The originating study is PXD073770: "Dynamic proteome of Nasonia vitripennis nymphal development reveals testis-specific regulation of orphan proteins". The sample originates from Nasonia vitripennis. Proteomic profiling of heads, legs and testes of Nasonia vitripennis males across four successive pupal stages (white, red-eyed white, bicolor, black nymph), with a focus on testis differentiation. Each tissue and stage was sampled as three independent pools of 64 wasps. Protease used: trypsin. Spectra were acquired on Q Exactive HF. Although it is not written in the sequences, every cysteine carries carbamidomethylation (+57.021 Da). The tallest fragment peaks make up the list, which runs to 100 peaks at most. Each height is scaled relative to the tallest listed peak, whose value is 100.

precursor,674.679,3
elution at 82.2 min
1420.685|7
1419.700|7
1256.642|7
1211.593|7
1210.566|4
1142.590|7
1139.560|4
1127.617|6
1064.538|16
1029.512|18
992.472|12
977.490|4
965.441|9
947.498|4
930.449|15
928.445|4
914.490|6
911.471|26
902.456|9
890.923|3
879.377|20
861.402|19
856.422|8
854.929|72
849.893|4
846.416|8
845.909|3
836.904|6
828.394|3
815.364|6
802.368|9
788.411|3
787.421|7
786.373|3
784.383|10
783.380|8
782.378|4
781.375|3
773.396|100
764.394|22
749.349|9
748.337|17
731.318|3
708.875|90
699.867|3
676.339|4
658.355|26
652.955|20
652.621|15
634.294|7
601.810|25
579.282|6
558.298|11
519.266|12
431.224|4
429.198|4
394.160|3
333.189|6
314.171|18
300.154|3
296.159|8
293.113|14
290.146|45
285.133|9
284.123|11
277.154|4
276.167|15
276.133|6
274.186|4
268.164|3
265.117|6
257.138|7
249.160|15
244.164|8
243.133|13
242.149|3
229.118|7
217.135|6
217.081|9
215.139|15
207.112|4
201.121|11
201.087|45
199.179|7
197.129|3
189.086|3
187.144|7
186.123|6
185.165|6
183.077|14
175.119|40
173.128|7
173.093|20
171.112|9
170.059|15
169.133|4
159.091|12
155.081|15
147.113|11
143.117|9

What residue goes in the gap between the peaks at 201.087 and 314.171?
They sit 113.084 apart, and that matches leucine or isoleucine (L/I) (residue mass 113.084).

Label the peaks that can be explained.
| m/z | ion |
|---|---|
| 175.119 | y1 +R |
| 290.146 | y2 +D |
| 558.298 | y10++ |
| 601.810 | y11++ +S |
| 658.355 | y12++ +L |
| 708.875 | y13++ +T |
| 773.396 | y14++ +E |
| 854.929 | y15++ +Y |
| 911.471 | y16++ +L |
| 201.087 | b2 +EA |
| 314.171 | b3 +L |
| 815.364 | y7-NH3 |
| 928.445 | y8-NH3 |
| 699.867 | y13-H2O++ |
| 764.394 | y14-H2O++ |
| 846.416 | y15-NH3++ |
| 183.077 | b2-H2O |
| 296.159 | b3-H2O |
| 173.093 | a2 |
| 143.117 | internal GI-CO |
| 171.112 | internal GI |
| 173.128 | internal LS-CO |
| 187.144 | internal TL-CO |
| 197.129 | internal TL-H2O |
| 201.121 | internal LS |
| 215.139 | internal TL |
| 249.160 | internal LY-CO |
| 265.117 | internal YE-CO |
| 277.154 | internal LY |
| 293.113 | internal YE |
| 394.160 | internal YET |

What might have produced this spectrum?
EALYETLSGILAAERDDR (99%)

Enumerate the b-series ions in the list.
b2 and b3.

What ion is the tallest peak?
m/z 773.396 represents y14++, namely the last 14 residues (ETLSGILAAERDDR), charge 2+.

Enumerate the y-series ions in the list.
y1, y2, y10, y11, y12, y13, y14, y15 and y16.

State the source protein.
Importin N-terminal domain-containing protein (A0A7M7Q0L3), residues 12 to 29.